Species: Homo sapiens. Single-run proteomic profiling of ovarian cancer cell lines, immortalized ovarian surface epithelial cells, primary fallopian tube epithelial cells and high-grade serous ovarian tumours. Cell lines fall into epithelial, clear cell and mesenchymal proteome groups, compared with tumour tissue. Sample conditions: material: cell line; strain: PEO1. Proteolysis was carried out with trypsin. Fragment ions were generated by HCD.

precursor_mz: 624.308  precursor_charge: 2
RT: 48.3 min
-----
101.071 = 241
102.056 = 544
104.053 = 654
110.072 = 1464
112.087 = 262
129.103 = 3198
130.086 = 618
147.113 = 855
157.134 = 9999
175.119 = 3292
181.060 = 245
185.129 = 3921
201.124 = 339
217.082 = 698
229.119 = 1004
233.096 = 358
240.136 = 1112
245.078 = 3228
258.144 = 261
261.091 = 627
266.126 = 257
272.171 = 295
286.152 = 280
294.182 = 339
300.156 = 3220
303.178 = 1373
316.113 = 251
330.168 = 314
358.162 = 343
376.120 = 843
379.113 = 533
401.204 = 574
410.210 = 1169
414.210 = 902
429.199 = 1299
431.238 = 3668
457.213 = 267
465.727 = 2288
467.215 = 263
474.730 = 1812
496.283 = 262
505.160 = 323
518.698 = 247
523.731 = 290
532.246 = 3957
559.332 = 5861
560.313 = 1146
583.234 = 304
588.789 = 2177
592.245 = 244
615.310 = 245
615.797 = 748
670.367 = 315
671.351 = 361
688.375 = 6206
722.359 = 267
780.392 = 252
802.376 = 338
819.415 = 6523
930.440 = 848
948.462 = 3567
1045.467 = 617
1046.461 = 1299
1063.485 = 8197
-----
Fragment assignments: 101.071 imm. Q, 102.056 imm. E, 104.053 imm. M, 112.087 imm. R-NH3, 157.134 a2, 175.119 y1, 185.129 b2, 201.124 int(LD-CO), 217.082 int(DE-CO), 229.119 int(LD), 233.096 int(EM-CO), 240.136 int(EK-H2O), 245.078 int(DE), 258.144 int(EK), 261.091 int(EM), 286.152 y2-NH3, 300.156 b3, 303.178 y2, 358.162 int(LDE), 376.120 int(DEM), 401.204 y6-H2O²⁺, 410.210 y6²⁺, 414.210 y3-NH3, 429.199 b4, 431.238 y3, 465.727 y7-H2O²⁺, 474.730 y7²⁺, 505.160 int(DEME), 523.731 y8-NH3²⁺, 532.246 y8²⁺, 559.332 y4, 588.789 y9²⁺, 615.797 prec-NH3²⁺, 670.367 y5-H2O, 671.351 y5-NH3, 688.375 y5, 819.415 y6, 930.440 y7-H2O, 948.462 y7, 1045.467 y8-H2O, 1046.461 y8-NH3, 1063.485 y8
Plausible peptides: {"ALDEMEKQQR": "almost certain"}
Organism: Homo sapiens
Measured neutral mass: 1246.601 Da